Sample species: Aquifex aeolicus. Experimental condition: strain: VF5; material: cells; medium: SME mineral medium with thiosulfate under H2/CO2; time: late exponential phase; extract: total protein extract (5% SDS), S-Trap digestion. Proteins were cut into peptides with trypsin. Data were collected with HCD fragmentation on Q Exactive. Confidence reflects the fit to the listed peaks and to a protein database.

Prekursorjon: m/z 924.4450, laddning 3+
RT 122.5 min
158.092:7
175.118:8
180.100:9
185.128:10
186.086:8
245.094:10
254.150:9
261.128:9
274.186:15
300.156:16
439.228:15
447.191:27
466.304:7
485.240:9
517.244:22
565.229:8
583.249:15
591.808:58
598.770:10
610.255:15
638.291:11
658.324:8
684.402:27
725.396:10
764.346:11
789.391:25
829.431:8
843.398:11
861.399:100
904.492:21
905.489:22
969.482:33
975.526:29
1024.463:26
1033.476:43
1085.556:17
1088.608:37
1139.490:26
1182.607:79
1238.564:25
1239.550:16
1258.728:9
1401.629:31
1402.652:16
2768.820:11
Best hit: NAPGVIVIDNPQNNEYPM[+15.9949]PIM[+15.9949]AEGR
Confidence: probable, 90%
Not ruled out: none
Mods: oxidation on M18 and oxidation on M21; Monoisotopic mass: 2770.3055 Da; Cleavages seen: 6 of 24; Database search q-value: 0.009; Organism: Aquifex aeolicus; Residues the ladder does not order: N1-A2, P3-V5, I6-E15, P17-M18, P19-G24
Assigned peaks: 175.12 is y1, 789.39 is y7, 1033.48 is y9, 517.24 is y9^2, 598.77 is y10^2, 186.09 is b2, 439.23 is b5, 725.40 is y7-CH4SO, 969.48 is y9-CH4SO, 485.24 is y9-CH4SO^2, 975.53 is b10-H2O, 158.09 is a2